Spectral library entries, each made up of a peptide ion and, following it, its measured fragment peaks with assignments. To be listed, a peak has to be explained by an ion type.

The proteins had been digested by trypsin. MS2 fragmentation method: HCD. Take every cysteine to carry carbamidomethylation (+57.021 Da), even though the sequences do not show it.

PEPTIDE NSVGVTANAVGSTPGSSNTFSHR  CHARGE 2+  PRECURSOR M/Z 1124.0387
175.119   114 <y1>
202.082   131 <b2>
244.126   47 <internal-SVG>
258.145   67 <internal-GVT>
273.155   52 <a3>
287.134   52 <internal-TAN>
301.150   117 <b3>
340.160   65 <b4-H2O>
358.171   292 <b4>
399.210   104 <y3>
439.229   67 <b5-H2O>
457.238   111 <b5>
558.287   54 <b6>
647.327   84 <y5>
796.388   54 <b9-H2O>
797.385   85 <b9-NH3>
814.407   105 <b9>
848.410   98 <y7>
1089.502   741 <y10>
1190.569   264 <y11>
1277.589   198 <y12>
1334.606   999 <y13>
1433.682   419 <y14>
1504.707   235 <y15>
1601.743   60 <y16-NH3>
1618.741   249 <y16>
1689.801   232 <y17>
1773.812   62 <y18-NH3>
1790.859   268 <y18>
Chance of being right: 99%

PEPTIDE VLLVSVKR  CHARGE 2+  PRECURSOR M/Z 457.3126
175.119   310 <y1>
185.165   935 <a2>
213.160   708 <b2>
489.314   651 <y4>
588.383   637 <y5>
701.464   999 <y6>
814.555   220 <y7>
Chance of being right: 99%

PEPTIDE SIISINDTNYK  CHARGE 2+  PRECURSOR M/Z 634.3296
136.075   110 <imm Y>
173.128   999 <a2>
201.122   498 <b2>
314.206   86 <b3>
424.222   157 <y3>
525.274   145 <y4>
754.343   182 <y6>
867.418   151 <y7>
954.447   435 <y8>
1067.536   207 <y9>
Chance of being right: 99%

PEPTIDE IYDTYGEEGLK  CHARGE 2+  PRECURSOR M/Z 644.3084
136.075   999 <imm Y>
249.159   739 <a2>
277.154   137 <b2>
317.219   174 <y3>
446.262   138 <y4>
632.322   305 <y6>
795.393   190 <y7>
896.432   247 <y8>
1011.450   560 <y9>
1174.529   288 <y10>
Chance of being right: 99%